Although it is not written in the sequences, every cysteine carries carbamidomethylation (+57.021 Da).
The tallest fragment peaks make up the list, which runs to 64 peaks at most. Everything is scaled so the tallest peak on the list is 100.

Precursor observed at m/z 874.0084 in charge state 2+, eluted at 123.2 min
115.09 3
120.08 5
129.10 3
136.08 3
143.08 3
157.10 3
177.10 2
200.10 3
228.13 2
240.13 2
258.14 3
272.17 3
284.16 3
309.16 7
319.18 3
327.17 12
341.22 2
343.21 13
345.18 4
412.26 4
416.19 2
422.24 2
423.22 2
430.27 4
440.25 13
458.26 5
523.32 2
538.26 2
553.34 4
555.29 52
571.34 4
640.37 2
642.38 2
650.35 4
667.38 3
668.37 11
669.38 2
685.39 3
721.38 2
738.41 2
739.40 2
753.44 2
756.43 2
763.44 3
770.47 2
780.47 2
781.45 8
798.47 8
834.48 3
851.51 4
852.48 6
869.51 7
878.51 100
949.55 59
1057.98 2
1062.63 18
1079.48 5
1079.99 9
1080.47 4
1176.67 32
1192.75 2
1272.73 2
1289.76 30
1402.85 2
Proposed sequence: GVTSILNLAPLIPDAPR
Estimated probability: 99%
Mods: none | Molecular formula: C79H135N21O23 | Error: -1.0 ppm | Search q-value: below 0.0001 | Measured neutral mass: 1746.002 Da | Order taken from the database: G1-V2, P13-D14, P16-R17
Annotation:
878.51,y8
949.55,y9
555.29,y5
1176.67,y11
1062.63,y10
440.25,b5-H2O
343.21,y3
327.17,b4-H2O
668.37,y6
798.47,b8
781.45,y7
869.51,b9
852.48,b9-NH3
458.26,b5
553.34,b6-H2O
412.26,internal-LNLA
430.27,a5
851.51,b9-H2O
571.34,b6
345.18,b4
763.44,y7-H2O
272.17,y2
157.10,b2
258.14,b3
129.10,a2
667.38,b7-H2O
685.39,b7
1402.85,y13
538.26,y5-NH3
1272.73,y12-NH3
228.13,internal-LN
240.13,b3-H2O

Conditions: Digest: trypsin. Which instrument and fragmentation? Orbitrap Exploris 480 and HCD.